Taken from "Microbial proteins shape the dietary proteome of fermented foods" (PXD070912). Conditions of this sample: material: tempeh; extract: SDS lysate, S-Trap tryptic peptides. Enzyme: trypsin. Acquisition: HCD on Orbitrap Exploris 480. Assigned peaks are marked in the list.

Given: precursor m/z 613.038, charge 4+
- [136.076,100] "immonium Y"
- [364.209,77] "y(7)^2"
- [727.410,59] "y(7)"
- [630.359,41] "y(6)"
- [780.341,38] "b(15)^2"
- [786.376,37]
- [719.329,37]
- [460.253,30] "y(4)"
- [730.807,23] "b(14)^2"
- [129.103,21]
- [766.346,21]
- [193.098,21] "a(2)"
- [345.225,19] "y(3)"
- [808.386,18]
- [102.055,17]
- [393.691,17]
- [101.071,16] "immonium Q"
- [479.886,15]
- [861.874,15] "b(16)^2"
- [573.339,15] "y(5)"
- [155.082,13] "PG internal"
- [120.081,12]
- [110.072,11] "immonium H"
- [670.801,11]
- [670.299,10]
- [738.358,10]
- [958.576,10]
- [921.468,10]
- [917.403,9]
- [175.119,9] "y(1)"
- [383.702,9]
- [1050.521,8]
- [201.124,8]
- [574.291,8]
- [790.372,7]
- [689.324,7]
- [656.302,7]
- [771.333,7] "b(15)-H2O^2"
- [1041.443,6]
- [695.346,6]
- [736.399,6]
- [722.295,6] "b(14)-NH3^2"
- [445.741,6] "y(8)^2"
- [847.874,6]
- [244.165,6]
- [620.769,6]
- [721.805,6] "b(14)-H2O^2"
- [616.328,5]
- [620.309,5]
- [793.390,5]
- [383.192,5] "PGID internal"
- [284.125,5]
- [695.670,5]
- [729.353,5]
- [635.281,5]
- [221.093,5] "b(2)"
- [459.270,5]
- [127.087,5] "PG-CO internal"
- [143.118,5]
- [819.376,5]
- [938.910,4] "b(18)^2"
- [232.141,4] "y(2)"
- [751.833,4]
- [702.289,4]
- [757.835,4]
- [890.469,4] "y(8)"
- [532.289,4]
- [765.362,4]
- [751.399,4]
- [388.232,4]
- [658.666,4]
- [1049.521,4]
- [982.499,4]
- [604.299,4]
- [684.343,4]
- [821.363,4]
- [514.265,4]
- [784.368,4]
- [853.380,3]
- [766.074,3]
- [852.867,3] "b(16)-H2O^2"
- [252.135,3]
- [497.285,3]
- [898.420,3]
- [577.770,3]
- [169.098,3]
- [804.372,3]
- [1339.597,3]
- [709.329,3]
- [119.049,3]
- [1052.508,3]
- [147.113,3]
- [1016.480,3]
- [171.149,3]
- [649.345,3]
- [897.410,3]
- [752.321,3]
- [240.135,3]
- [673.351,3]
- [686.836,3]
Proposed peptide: GYDGDTNKQHDATGVYPGIDIGR
Match confidence: very high, 99%
Mods: none
Molecular formula: C104H157N31O38
Bonds covered: 10 of 22
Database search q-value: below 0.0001
Probably co-isolated: EVIHDVDIQPDDAAAAR, 3+, precursor 612.30. Ions: 388.232 = y(4), 459.270 = y(5), 574.291 = y(6), 689.324 = y(7), 786.376 = y(8), 808.386 = b(7), 921.468 = b(8), 1049.521 = b(9)